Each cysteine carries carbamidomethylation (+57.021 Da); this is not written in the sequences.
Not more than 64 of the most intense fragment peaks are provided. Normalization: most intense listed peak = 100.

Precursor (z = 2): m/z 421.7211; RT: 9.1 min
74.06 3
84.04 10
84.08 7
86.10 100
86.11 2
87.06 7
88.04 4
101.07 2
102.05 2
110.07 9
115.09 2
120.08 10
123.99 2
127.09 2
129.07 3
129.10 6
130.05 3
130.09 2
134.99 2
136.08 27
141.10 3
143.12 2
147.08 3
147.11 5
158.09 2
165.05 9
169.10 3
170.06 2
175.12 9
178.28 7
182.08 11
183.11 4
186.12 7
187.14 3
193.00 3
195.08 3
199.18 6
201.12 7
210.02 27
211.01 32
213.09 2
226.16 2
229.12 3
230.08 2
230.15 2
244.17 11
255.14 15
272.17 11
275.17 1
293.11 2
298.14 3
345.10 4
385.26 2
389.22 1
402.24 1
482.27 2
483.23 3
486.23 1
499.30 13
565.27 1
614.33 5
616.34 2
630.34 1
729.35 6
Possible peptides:
1) IDDNIPR, 0.99
Modified residues: none; Chemical formula: C35H59N11O13; Calculated mass: 841.4294 Da; Matched intensity: 42%; Bonds covered: 6 of 6; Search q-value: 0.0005; Protein: Dihydropyrimidinase-related protein 2 (DPYSL2, Q16555); Position in protein: 546-552; Precursor neutral mass: 841.428 Da; Specificity: one end was not made by the enzyme; Order not fixed by the main ion series: none
Fragment annotation: immonium L/I = 86.10; immonium N = 87.06; immonium D = 88.04; y(1)-NH3 = 158.09; y(1) = 175.12; a(2) = 201.12; b(2) = 229.12; y(2)-NH3 = 255.14; y(2) = 272.17; int DDN = 345.10; y(3) = 385.26; y(4)-NH3 = 482.27; y(4) = 499.30; y(5) = 614.33; y(6) = 729.35

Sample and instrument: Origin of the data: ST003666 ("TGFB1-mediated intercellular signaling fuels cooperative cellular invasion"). Organism(s): Homo sapiens. Conditions of this sample: material: conditioned medium; strain: leader subpopulation. Digested with trypsin. Instrument used: Thermo Orbitrap Fusion Lumos Tribrid. Fragmentation used: HCD.